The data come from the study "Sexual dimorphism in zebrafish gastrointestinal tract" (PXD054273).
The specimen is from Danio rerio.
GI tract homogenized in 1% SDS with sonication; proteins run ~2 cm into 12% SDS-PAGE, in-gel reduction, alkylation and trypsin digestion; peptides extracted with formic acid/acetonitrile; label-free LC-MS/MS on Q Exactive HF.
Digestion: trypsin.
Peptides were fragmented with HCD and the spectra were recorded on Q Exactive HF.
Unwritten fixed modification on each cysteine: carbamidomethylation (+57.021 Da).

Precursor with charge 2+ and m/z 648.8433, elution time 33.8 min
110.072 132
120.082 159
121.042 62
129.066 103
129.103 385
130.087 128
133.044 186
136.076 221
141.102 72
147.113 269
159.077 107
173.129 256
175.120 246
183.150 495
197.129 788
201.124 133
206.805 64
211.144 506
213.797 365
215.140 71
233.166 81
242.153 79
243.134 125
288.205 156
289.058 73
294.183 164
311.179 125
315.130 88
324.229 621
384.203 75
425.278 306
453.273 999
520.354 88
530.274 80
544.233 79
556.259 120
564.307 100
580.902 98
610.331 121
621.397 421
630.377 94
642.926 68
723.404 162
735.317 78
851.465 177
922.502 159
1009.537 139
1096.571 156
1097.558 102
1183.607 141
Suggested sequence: LSSSAQINSYVK
Probability: 0.99
Formula: C56H93N15O20; Calculated monoisotopic mass: 1295.6721 Da; Mass error: -0.1 ppm; Bonds covered: 8 of 11; Observed mass: 1295.672 Da; Residues the ladder does not order: N8-V11
Labelled peaks: 147.113 is y1, 610.331 is y5, 723.404 is y6, 851.465 is y7, 922.502 is y8, 1009.537 is y9, 1096.571 is y10, 1183.607 is y11, 201.124 is b2, 129.103 is y1-H2O, 130.087 is y1-NH3, 173.129 is a2, 136.076 is imm. Y